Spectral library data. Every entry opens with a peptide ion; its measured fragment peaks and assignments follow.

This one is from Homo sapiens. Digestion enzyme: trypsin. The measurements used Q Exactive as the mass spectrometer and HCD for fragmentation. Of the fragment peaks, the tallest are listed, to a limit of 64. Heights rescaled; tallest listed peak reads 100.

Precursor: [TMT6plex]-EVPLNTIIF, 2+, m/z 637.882
120.081 3 immonium F
153.066 3
166.086 4 y(1)
170.092 4
171.076 2
183.149 2 int PL-CO
187.144 3 int TI-CO
188.103 2 int NT-CO
198.088 19 int NT-H2O
199.181 2
211.145 3 int PL
215.139 2 int TI
216.098 6 int NT
230.171 6 tag ion
269.165 2
278.171 20
279.170 7 y(2)
325.187 7 int PLN
331.218 6 a(1)
334.713 1
359.213 30 b(1)
391.734 2
408.225 6
409.206 1
414.292 3
419.255 5
420.244 2
426.235 2 int PLNT
430.287 13 a(2)
433.253 20
440.271 2 b(2)-H2O
442.259 11
457.279 4
458.282 100 b(2)
476.295 2
511.345 2
555.335 9 b(3)
640.423 10 a(4)
667.416 3
668.419 63 b(4)
754.468 6 a(5)
781.455 1
782.462 46 b(5)
821.510 2
839.486 6
855.515 8 a(6)
865.499 31 b(6)-H2O
883.510 30 b(6)
968.604 2 a(7)
978.582 2 b(7)-H2O
996.594 2 b(7)
Chance of being right: 0.99

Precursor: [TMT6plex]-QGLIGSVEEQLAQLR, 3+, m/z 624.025
158.093 6 y(1)-NH3
159.113 5 int SV-CO
175.119 24 y(1)
187.108 3 int SV
195.077 4
196.145 3
197.129 3
198.124 4
200.104 7 int AQ
213.087 3
214.156 4
226.119 4
229.119 6 int VE
230.170 7 tag ion
240.098 9 int EQ-H2O
240.134 6
241.082 14 int EE-H2O
250.673 3
258.109 7 int EQ
259.093 8 int EE
271.177 9 y(2)-NH3
288.203 15 y(2)
313.187 9 int QLA
321.213 6
330.234 4 a(1)
349.724 4
353.182 7
358.229 12 b(1)
369.141 9 int EEQ-H2O
381.225 3
382.209 4
384.235 7
387.152 4 int EEQ
399.235 3 y(3)-NH3
415.251 35 b(2)
416.262 18 y(3)
419.771 3
424.219 3
453.246 3
470.275 3 y(4)-NH3
487.299 53 y(4)
500.340 25 a(3)
527.332 5
528.335 100 b(3)
600.384 38 y(5)
613.425 7 a(4)
641.419 38 b(4)
698.440 38 b(5)
711.415 10 y(6)-NH3
728.442 26 y(6)
757.477 18 a(6)
767.462 47 b(6)-H2O
785.473 53 b(6)
839.471 6 y(7)-H2O
856.546 6 a(7)
857.485 29 y(7)
866.528 6 b(7)-H2O
884.542 14 b(7)
968.516 9 y(8)-H2O
969.499 5 y(8)-NH3
986.527 32 y(8)
1013.586 14 b(8)
1085.598 3 y(9)
1142.623 4 b(9)
Chance of being right: 0.99

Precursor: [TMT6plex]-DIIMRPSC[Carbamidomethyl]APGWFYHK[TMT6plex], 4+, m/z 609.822
120.081 57 immonium F
132.081 7
136.076 36 immonium Y
155.081 4 int PG
156.077 5
159.091 61 immonium W
159.113 6
175.119 8
176.159 4
188.160 5
199.181 4
230.170 59 tag ion
248.180 40
257.170 44 y(2)^2
273.212 4
284.103 3
301.129 6 int YH
313.166 6
313.244 4
338.702 6 y(3)^2
341.161 4 int PGW
345.197 16 b(1)
355.070 6
355.208 7
375.272 5
376.275 100 y(1)
386.259 4
388.239 4
429.757 4 b(5)^2
430.286 5 a(2)
433.297 5
458.281 16 b(2)
495.322 4 y(2)-H2O
513.334 64 y(2)
535.308 6
547.341 5
554.350 4
556.309 5
571.365 13 b(3)
587.816 7
601.813 10 b(8)^2
606.344 5
623.335 26
637.333 23 b(9)^2
655.398 5
662.324 17
676.397 29 y(3)
685.859 7 b(10)^2
700.372 14
702.402 5 b(4)
713.868 4
714.369 71 b(11)^2
742.879 6
792.908 4
793.412 56
802.412 6
807.409 30 b(12)^2
823.465 9 y(4)
841.479 10 b(5)-NH3
866.946 13
880.944 12 b(13)^2
1241.621 4
1269.611 4
1427.717 12
Chance of being right: 0.99

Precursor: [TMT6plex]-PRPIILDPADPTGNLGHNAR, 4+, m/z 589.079
171.113 5 int LG
172.071 2 int GN
175.119 7 y(1)
181.097 3 int PT-H2O
185.092 3 int DP-CO
195.088 4 int GH
199.108 2 int PT
213.087 2 int DP
230.170 10 tag ion
238.119 3
246.156 3 y(2)
248.180 3
249.132 6 y(4)^2
252.109 2 int HN
277.643 2 y(5)^2
284.124 16 int DPA
333.236 4
334.185 2 y(6)^2
343.172 3 y(3)-NH3
360.199 7 y(3)
370.171 3 int PTGN
376.276 7
389.778 7
399.150 3 int DPAD
403.776 6 b(5)^2
446.319 4
460.318 7 b(6)^2
466.297 2 b(2)-NH3
468.831 2
470.241 2 y(9)^2
475.344 6
481.840 5
497.258 8 y(4)
508.826 2 b(7)-H2O^2
517.329 4
517.831 100 b(7)^2
518.770 3 y(10)^2
537.253 3 y(5)-NH3
554.279 33 y(5)
564.264 3
566.357 12 b(8)^2
601.878 8 b(9)^2
659.390 43 b(10)^2
667.364 10 y(6)
670.408 3
676.433 6 b(4)-NH3
677.347 3
717.473 4
778.549 3 a(5)
781.407 5 y(7)
783.492 2
789.517 3 b(5)-NH3
806.548 5 b(5)
821.400 4 y(8)-NH3
838.428 18 y(8)
877.524 2
891.636 2 a(6)
919.630 4 b(6)
922.452 3 y(9)-NH3
939.473 8 y(9)
1017.626 3 b(7)-NH3
1034.655 20 b(7)
1036.532 6 y(10)
1317.771 5 b(10)
Chance of being right: 0.99

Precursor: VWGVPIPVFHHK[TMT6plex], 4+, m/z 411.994
120.081 4 immonium F
132.081 3
156.077 3
159.092 9 immonium W
162.103 4
166.061 5
169.134 41 int VP-CO
183.149 11 int PI-CO
187.087 7
197.129 30 int VP
211.145 5 int PI
212.118 4
214.118 2
226.119 14
227.081 4
230.170 30 tag ion
244.108 14 int WG
247.130 2 int HH-CO
254.150 3 int GVP
257.140 15 int FH-CO
257.171 33 y(2)^2
258.098 4
258.160 11 a(2)
268.108 8
275.125 8 int HH
285.135 25 int FH
286.155 30 b(2)
298.155 4
315.182 5 a(3)
325.700 34 y(3)^2
329.239 4
330.693 2
331.866 2 y(6)^3
343.177 62 b(3)
344.197 6 int PVF
355.210 2
356.207 4
366.193 3
375.273 3
376.276 68 y(1)
381.716 7
383.208 3
384.204 5 int VFH
386.260 2
399.235 16 y(4)^2
414.250 27 a(4)
422.196 2 int FHH
440.229 27 int WGVP
442.245 25 b(4)
448.769 6 y(5)^2
453.261 8
481.256 7 int PVFH
495.324 4 y(2)-H2O
497.295 28 y(6)^2
511.302 7 a(5)
512.336 4
513.335 100 y(2)
527.340 3
539.301 6 b(5)
590.321 4
618.315 3 int PVFHH
650.394 15 y(3)
709.443 3
797.462 6 y(4)
Chance of being right: 0.99